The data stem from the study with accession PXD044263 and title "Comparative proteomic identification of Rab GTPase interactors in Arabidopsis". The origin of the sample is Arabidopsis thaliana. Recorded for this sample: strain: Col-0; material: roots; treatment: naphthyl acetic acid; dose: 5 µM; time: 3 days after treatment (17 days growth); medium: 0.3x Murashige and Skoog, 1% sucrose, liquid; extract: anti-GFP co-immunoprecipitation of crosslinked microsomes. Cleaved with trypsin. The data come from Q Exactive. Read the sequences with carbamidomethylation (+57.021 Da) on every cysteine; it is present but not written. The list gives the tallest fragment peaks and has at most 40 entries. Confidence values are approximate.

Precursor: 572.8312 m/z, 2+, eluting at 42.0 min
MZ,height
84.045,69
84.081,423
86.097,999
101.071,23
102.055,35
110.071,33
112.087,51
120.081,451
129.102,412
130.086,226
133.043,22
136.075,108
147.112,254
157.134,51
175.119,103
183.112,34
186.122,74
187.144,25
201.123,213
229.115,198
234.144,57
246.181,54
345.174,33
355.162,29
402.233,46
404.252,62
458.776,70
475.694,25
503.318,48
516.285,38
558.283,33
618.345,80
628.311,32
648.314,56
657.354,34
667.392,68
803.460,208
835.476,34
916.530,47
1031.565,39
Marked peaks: 147.112: y1 +K, 246.181: y2 +V, 404.252: y4 +SA, 503.318: y5 +V, 618.345: y6 +D, 803.460: y8 +GK, 402.233: y8²⁺, 458.776: y9²⁺ +I, 1031.565: y10 +D, 516.285: y10²⁺, 229.115: b2 +ID, 129.102: y1-H2O, 130.086: y1-NH3, 201.123: a2, 186.122: internal-GK, 84.081: Imm-K-NH3, 86.097: Imm-L/I
Peptide candidates:
* IDIGKDVSAVK	0.99
Matched intensity: 70%
Backbone bonds with an ion: 8 of 10
Stretches of unproven order: G4-K5, S8-A9